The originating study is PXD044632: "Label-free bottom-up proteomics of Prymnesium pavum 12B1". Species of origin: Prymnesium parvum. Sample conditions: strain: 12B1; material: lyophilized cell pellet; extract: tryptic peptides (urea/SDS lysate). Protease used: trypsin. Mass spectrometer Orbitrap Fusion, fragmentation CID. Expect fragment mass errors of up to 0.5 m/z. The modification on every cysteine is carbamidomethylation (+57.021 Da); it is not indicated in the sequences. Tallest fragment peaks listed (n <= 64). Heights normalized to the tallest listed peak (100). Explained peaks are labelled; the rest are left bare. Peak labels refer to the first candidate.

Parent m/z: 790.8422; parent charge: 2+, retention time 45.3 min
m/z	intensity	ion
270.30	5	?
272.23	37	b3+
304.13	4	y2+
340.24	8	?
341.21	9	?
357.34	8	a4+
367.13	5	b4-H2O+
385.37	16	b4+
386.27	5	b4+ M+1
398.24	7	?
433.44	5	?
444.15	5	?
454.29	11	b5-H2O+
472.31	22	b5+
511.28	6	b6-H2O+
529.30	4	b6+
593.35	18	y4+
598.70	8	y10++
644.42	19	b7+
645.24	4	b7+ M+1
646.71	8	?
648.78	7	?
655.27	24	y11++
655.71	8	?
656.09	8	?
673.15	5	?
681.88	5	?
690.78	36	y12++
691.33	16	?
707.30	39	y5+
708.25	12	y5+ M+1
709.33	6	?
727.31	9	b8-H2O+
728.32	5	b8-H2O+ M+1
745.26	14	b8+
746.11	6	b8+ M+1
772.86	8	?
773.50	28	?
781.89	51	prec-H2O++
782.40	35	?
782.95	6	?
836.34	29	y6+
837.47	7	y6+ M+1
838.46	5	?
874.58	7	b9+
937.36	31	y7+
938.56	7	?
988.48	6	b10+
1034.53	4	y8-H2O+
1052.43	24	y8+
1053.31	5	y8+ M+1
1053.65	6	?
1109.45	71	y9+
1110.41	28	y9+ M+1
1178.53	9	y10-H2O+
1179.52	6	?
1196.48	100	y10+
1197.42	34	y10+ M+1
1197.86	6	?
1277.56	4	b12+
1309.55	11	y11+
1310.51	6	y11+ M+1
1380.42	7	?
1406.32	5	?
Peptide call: SLALSGDTENCEER, probability 99%
Calculated mass: 1579.6784 Da
Backbone bonds with an ion: 10 of 13
Protein match: Uncharacterized protein (AB1Y20_008916, A0AB34JZX5)
Location: 131-144
Species: Prymnesium parvum
Residues the ladder does not order: S1-L2, C11-E12, E13-R14